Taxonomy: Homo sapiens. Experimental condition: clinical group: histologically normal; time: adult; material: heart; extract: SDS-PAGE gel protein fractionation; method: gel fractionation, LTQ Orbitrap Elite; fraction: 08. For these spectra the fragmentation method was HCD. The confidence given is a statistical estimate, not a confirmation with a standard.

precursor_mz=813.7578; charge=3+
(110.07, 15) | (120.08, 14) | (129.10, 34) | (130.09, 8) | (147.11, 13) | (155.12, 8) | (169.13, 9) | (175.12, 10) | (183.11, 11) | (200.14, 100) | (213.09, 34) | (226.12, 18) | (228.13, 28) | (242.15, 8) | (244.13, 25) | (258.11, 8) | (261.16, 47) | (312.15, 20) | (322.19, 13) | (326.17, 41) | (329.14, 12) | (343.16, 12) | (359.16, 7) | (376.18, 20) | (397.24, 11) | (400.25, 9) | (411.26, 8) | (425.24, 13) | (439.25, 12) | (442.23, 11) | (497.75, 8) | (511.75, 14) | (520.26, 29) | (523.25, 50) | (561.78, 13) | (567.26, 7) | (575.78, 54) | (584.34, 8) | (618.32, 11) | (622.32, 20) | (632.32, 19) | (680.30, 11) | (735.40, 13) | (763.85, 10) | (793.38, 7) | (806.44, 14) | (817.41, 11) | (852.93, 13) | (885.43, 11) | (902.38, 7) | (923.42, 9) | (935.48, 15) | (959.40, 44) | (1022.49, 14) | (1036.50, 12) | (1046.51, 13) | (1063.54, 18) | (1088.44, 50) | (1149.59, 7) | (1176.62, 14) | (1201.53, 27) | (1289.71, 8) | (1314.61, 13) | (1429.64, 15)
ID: NIDKLEGDHQLIQEALVFDNK
Est. probability: 0.99
Competing matches: none found
Elemental formula: C107H171N29O36
Precursor error: +3.0 ppm
Cleavages seen: 16 of 20
Source protein: Alpha-actinin-2 (ACTN2, P35609)
Taxon: Homo sapiens
Measured neutral mass: 2438.252 Da
Order not fixed by the main ion series: N1-I2, K4-L5, E6-D8
Peaks accounted for: a2 200.14 | b10++ 575.78 | y4 523.25 | y2 261.16 | y1-H2O 129.10 | b2 228.13 | y2-NH3 244.13 | y3 376.18 | y5 622.32 | b11++ 632.32 | y9 1063.54 | immonium H 110.07 | y8 935.48 | y10 1176.62 | b9 1022.49 | immonium F 120.08 | b9++ 511.75 | y7 806.44 | b15++ 852.93 | y6 735.40 | y9-NH3 1046.51 | y1 147.11 | b3 343.16 | internal-QEA 329.14 | b14++ 817.41 | internal-IQEA 442.23 | b8 885.43 | y1-NH3 130.09 | y11 1289.71 | internal-QE 258.11 | internal-QL 242.15 | b5 584.34 | b10-NH3++ 567.26 | y3-NH3 359.16